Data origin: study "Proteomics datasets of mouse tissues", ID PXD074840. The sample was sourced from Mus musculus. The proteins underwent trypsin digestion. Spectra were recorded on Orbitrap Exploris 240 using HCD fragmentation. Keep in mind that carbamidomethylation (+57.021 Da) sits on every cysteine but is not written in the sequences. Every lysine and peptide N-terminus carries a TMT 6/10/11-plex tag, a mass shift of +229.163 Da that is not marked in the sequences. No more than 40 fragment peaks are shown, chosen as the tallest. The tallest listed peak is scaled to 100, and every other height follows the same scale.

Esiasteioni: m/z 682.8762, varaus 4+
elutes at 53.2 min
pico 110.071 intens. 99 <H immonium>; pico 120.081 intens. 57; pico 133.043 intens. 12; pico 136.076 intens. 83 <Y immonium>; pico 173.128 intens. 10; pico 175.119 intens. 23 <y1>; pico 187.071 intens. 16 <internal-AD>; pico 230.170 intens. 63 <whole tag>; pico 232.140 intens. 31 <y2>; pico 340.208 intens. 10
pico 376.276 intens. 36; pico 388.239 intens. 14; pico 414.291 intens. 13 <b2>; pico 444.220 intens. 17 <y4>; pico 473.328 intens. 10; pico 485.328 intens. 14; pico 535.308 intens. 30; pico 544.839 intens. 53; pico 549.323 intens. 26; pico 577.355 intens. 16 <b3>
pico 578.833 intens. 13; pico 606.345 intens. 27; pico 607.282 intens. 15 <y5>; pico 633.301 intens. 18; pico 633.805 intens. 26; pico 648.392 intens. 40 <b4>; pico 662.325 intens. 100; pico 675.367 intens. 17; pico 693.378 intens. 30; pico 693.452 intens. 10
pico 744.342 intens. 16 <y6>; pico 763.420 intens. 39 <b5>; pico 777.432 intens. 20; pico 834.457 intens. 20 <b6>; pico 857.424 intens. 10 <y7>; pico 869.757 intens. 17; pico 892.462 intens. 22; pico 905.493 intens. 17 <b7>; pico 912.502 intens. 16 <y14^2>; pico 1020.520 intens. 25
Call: ALYADAAPGDKNLLLHYPDGR [confident]
Modified residues: only the fixed ones
Molecular formula: C118[13C]8H196N30[15N]2O35
Calculated monoisotopic mass: 2727.4750 Da
Mass error: +0.3 ppm
Share of listed intensity explained: 47%
Protein: Isoform 2 of Sarcalumenin (Srl, Q7TQ48-1)
Taxon: Mus musculus
Neutral mass: 2727.476 Da
Stretches of unproven order: A1-L2, P8-L14, P18-D19